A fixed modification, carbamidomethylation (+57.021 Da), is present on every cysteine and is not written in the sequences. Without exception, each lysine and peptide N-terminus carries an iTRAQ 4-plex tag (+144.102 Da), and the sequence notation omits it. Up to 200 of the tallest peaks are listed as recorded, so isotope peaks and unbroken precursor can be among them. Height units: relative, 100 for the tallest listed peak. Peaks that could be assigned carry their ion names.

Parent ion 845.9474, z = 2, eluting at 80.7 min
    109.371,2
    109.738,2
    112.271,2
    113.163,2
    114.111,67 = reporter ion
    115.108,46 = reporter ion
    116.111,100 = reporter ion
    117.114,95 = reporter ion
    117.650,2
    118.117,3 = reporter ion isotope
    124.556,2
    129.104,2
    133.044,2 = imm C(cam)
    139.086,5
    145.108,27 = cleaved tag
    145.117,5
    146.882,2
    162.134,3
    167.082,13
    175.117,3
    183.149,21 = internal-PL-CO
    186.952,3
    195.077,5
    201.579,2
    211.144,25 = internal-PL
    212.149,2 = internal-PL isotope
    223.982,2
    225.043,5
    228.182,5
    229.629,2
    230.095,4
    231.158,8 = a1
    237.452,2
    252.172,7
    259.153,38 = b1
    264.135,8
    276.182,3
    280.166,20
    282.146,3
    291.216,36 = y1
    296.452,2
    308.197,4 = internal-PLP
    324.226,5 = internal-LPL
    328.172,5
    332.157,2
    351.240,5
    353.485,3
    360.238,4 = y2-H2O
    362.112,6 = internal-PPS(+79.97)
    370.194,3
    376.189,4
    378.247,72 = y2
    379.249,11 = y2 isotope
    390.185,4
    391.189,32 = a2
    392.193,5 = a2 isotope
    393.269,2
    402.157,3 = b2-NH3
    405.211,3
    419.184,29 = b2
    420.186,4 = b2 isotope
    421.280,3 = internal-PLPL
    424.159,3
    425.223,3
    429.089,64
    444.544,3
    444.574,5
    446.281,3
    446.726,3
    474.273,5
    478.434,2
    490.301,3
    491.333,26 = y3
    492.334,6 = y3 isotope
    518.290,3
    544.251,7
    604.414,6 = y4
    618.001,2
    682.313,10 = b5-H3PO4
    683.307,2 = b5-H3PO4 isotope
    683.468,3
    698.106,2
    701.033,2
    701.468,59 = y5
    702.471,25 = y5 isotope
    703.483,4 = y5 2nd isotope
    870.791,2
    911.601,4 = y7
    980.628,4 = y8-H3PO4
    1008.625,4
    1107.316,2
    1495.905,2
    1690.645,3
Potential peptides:
  NCPPS(+79.97)PLPLISK	0.99
Modified residues: phosphorylation on S5; Error: +2.0 ppm; Matched intensity: 74%; Bond coverage: 8 of 11; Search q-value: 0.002; Protein match: MAP7 domain-containing protein 3 (MAP7D3, Q8IWC1); Position in protein: 520-531; Protein's organism: Homo sapiens; Measured neutral mass: 1689.880 Da; Residues the ladder does not order: P3-S5, P6-L7

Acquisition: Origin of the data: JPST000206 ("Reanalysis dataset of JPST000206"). The origin of the sample is Homo sapiens. Sample conditions: strain: HCT116; material: cells; extract: IMAC phosphopeptide enrichment; itraq mix: metastatic clone (116, 117) and non-metastatic parent clone (114, 115). Protein cleavage by trypsin. The peptides were measured on LTQ Orbitrap Velos.